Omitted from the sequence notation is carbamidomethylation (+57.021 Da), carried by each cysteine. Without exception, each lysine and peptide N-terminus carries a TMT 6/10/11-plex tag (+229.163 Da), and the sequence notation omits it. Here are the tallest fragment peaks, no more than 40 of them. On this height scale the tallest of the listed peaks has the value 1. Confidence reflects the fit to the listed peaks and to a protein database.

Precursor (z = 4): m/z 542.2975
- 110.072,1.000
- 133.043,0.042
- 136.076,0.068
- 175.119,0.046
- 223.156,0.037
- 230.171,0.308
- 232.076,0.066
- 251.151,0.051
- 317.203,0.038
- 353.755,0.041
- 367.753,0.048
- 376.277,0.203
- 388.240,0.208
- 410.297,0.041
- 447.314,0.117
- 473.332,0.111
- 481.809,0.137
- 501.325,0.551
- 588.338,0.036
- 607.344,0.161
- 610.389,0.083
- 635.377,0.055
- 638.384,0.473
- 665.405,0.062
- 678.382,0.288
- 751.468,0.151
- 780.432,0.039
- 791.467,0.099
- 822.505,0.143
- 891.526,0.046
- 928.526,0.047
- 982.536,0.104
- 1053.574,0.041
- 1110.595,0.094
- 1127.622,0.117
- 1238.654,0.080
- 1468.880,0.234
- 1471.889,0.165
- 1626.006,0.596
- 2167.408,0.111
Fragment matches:
ion	m/z
Imm-H	110.072
Imm-C(cam)	133.043
int LH-28	223.156
cleaved tag	230.171
int AC	232.076
int LH	251.151
b1	317.203
y1	376.277
b2	388.240
y2	447.314
a3	473.332
b3	501.325
y3	607.344
a4	610.389
b4	638.384
y4	678.382
b5	751.468
y5	791.467
b6	822.505
y6	928.526
b7	982.536
b8	1053.574
b9	1110.595
b10	1238.654
Ranked matches:
  SALHLACAGQHLACAK (confident)
Molecular formula: C87[13C]8H158N26[15N]2O25S2
Theoretical neutral mass: 2165.1603 Da
Error: +0.3 ppm
Intensity explained: 71%
Bond coverage: 15 of 15
Order not shown by the fragments: none

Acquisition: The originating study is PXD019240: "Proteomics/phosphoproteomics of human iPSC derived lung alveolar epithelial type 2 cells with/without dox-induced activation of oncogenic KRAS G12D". The sample comes from Homo sapiens. Recorded for this sample: strain: iPSC line with NKX2-1 GFP and SFTPC tdTomato reporters; material: iPSC-derived alveolar epithelial type 2 cells; genotype: doxycycline-inducible KRAS G12D in AAVS1; extract: whole proteome; tmt mix: doxycycline vs vehicle. The digest was prepared with trypsin. Instrument for these spectra: Q Exactive HF-X. Note that fragments of known charge are reported as if singly charged.